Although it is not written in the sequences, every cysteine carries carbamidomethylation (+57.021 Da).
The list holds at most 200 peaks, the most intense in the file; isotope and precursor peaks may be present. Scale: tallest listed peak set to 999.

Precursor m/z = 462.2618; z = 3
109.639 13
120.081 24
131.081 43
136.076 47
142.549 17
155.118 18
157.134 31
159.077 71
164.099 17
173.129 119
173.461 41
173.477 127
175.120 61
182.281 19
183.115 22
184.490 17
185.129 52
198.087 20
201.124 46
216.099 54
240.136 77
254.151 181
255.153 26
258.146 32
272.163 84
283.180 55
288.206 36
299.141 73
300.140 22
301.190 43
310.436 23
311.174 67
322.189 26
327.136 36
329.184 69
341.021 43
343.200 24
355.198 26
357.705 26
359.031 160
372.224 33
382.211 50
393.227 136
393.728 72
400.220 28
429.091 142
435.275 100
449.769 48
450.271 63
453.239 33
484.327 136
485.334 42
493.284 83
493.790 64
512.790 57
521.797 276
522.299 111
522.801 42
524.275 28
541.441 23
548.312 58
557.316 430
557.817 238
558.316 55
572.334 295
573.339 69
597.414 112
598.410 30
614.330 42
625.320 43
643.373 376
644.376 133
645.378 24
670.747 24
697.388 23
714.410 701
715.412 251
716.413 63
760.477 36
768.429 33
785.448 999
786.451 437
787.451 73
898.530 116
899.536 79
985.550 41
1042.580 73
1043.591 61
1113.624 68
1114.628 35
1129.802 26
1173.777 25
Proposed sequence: ASIAGSIAAAHFIR
Probability: 0.99
Close rivals: nothing close
Mods: none | Formula: C62H101N19O17 | Theoretical neutral mass: 1383.7623 Da | Error: +0.9 ppm | Cleavages seen: 12 of 13 | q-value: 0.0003 | Source protein: Fructose-bisphosphate aldolase (SJAG_03373, B6K424) | Position in protein: 99-112 | Taxon: Schizosaccharomyces japonicus
Fragment annotation: 785.448 (y7+); 714.410 (y6+); 786.451 (y7+ isotope); 557.316 (y11++); 643.373 (y5+); 572.334 (y4+); 521.797 (y10++); 715.412 (y6+ isotope); 557.817 (y11++ isotope); 254.151 (b3-H2O+); 393.227 (y7++); 644.376 (y5+ isotope); 173.129 (SI-CO internal); 898.530 (y8+); 522.299 (y10++ isotope); 435.275 (y3+); 272.163 (b3+); 493.284 (y9++); 899.536 (y8+ isotope); 240.136 (GSI-H2O internal); 1042.580 (y10+); 787.451 (y7+ 2nd isotope); 393.728 (y7++ isotope); 159.077 (b2+); 573.339 (y4+ isotope); 329.184 (SIAG internal); 1113.624 (y11+); 493.790 (y9++ isotope); 716.413 (y6+ 2nd isotope); 175.120 (y1+); 1043.591 (y10+ isotope); 548.312 (y11-H2O++); 512.790 (y10-H2O++); 558.316 (y11++ 2nd isotope); 216.099 (AGS internal); 185.129 (IA internal); 382.211 (b5-H2O+); 449.769 (y8++); 201.124 (SI internal); 131.081 (a2+); 522.801 (y10++ 2nd isotope); 288.206 (y2+); 1114.628 (y11+ isotope); 372.224 (a5+); 258.146 (GSI internal); 157.134 (IA-CO internal); 400.220 (b5+); 322.189 (y5++); 357.705 (y6++); 255.153 (b3-H2O+ isotope); 645.378 (y5+ 2nd isotope); 120.081 (Imm-F); 343.200 (b4+); 697.388 (y6-NH3+); 183.115 (SI-H2O internal); 198.087 (AGS-H2O internal)

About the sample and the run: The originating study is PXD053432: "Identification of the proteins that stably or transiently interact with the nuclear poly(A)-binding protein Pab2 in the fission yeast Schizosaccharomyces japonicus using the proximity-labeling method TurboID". The sample was taken from Schizosaccharomyces japonicus. Recorded for this sample: material: vegetative cells; genotype: Pab2-TurboID fusion; treatment: bait: Pab2-TurboID proximity labeling; extract: streptavidin enrichment of biotinylated proteins. Digestion of the proteins employed trypsin. Instrument: Orbitrap Fusion (fragmentation by HCD).